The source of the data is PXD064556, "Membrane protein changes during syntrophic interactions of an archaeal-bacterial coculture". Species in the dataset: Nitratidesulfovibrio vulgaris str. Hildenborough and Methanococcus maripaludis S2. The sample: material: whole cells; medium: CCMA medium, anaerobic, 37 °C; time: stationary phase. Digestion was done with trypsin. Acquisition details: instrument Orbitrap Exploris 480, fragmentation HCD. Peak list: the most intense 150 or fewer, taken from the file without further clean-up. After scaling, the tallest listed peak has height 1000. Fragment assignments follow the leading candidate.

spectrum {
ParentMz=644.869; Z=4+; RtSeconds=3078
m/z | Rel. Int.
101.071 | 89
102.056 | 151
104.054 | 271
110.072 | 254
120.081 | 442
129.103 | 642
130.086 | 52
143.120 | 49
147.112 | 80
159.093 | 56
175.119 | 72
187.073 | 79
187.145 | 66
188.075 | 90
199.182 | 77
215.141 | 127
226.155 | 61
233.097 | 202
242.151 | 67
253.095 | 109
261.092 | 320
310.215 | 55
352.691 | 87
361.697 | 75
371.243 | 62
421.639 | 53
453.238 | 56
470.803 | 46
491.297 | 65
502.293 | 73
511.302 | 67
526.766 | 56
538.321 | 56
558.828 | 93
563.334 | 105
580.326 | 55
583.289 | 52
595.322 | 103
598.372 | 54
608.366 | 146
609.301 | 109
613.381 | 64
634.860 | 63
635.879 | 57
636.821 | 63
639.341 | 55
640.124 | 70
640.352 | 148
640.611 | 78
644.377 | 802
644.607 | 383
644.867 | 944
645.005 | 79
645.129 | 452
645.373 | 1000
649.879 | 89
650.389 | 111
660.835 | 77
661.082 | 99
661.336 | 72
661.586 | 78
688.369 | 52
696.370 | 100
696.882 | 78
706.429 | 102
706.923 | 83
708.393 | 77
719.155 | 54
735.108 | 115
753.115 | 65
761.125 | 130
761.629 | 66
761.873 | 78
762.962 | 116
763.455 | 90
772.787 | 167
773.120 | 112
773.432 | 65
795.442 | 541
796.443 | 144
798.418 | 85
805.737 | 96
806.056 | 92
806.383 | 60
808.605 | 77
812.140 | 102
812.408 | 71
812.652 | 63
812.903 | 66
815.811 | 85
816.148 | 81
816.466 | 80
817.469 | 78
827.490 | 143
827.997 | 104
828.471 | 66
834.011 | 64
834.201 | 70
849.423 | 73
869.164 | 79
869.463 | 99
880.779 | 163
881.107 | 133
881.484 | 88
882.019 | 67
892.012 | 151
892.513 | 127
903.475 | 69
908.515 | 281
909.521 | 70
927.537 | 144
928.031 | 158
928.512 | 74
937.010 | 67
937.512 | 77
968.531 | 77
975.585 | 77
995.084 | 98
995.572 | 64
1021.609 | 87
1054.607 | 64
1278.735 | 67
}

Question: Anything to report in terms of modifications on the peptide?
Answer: No modifications to list.

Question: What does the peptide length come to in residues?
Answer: 21 residues in total.

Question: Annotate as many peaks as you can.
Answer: {"101.071": "Imm-Q", "102.056": "Imm-E", "104.054": "Imm-M", "129.103": "y1-H2O", "130.086": "y1-NH3", "147.112": "y1", "233.097": "a2", "261.092": "b2", "502.293": "y12+++", "511.302": "y8++", "595.322": "y4", "640.352": "precursor-H2O++++", "640.611": "precursor-NH3++++", "644.867": "precursor++++", "649.879": "b11++", "708.393": "y5", "735.108": "y18+++", "772.787": "y19+++", "773.120": "y19+++ isotope", "795.442": "y6", "796.443": "y6 isotope", "798.418": "b7-NH3", "815.811": "y20+++", "816.148": "y20+++ isotope", "908.515": "y7", "909.521": "y7 isotope", "937.010": "y15-NH3++", "937.512": "y15-NH3++ isotope", "995.084": "y16++", "1021.609": "y8", "1278.735": "y10"}

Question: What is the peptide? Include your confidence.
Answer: MELTIVQKEILQELISIYREK
Reliability: firm
Could also be: -